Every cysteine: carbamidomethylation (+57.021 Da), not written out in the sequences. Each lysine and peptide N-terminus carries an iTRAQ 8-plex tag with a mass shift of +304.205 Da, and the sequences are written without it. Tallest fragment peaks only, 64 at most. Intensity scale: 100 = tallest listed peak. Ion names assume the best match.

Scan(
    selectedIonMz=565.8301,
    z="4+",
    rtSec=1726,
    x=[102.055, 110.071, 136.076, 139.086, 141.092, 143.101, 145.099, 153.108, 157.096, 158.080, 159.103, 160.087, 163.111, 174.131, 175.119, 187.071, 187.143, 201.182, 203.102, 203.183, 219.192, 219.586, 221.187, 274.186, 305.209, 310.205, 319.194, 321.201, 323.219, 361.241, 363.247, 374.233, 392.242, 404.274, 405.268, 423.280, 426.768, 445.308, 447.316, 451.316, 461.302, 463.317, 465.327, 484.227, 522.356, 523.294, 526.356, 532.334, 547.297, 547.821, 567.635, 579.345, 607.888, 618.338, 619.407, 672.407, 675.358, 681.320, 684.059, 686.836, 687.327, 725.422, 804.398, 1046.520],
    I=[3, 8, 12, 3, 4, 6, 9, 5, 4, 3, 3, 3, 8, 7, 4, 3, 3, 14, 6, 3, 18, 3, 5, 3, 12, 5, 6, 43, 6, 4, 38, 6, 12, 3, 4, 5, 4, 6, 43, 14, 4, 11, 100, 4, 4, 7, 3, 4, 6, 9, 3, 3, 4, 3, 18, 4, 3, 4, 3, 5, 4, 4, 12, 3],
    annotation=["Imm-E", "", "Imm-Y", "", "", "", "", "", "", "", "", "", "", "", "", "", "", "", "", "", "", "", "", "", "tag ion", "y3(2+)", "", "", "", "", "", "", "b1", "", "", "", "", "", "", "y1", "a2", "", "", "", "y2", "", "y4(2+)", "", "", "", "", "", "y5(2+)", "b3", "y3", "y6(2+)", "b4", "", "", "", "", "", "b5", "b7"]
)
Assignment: SPEGEIEYKPAK
Certainty: 99%
Modifications: only the fixed ones
Elemental formula: C81[13C]21H166N23[15N]3O30
Theoretical neutral mass: 2259.2879 Da
Share of listed intensity explained: 20%
Bond coverage: 10 of 11
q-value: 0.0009
From protein: Neuroblast differentiation-associated protein AHNAK (C7M84_008333, A0A423T9R6)
Taxon: Penaeus vannamei
Precursor neutral mass: 2259.291 Da
Order not fixed by the main ion series: P2-E3

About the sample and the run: Organism(s): Penaeus vannamei. Recorded for this sample: material: hepatopancreas; treatment: white spot syndrome virus infection; time: 12 h post infection. Digestion: trypsin. The experiment used Q Exactive HF as its mass spectrometer.